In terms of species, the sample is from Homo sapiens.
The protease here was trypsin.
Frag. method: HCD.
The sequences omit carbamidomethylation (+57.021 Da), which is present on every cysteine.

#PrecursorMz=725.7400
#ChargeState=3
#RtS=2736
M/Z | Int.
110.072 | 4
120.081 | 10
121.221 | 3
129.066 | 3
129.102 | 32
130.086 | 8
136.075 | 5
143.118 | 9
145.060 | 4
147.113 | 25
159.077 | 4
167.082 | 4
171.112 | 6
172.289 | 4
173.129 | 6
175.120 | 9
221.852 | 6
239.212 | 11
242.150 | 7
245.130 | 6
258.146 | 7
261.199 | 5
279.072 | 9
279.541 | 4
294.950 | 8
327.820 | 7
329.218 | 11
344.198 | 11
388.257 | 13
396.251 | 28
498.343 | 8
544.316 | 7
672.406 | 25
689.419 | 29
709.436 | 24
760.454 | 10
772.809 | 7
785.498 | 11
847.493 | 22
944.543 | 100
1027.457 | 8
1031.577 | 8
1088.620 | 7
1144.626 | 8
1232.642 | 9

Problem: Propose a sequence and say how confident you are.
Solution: KLSPFVLSAGSGSPSATSILQK
Confidence: 0.99

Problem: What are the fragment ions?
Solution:
- 944.543: y(9)
- 129.102: y(1)-18
- 689.419: y(6)
- 147.113: y(1)
- 672.406: b(6)
- 847.493: y(8)
- 388.257: y(3)
- 344.198: internal-PFV
- 785.498: b(7)
- 329.218: b(3)
- 120.081: Imm-F
- 760.454: y(7)
- 1232.642: y(13)
- 1031.577: y(10)
- 130.086: y(1)-17
- 1144.626: b(12)
- 258.146: y(2)-17
- 242.150: internal-LQ
- 544.316: b(11)^2
- 245.130: internal-PF
- 159.077: internal-SA
- 145.060: internal-GS
- 129.066: internal-AG

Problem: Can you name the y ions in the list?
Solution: y1, y3, y6, y7, y8, y9, y10 and y13.

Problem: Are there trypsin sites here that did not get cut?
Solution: Missed cleavage count: 1; located after K1.

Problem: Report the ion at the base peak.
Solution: The ion observed at m/z 944.543 is y(9). It represents the last 9 residues (PSATSILQK), charge 1+.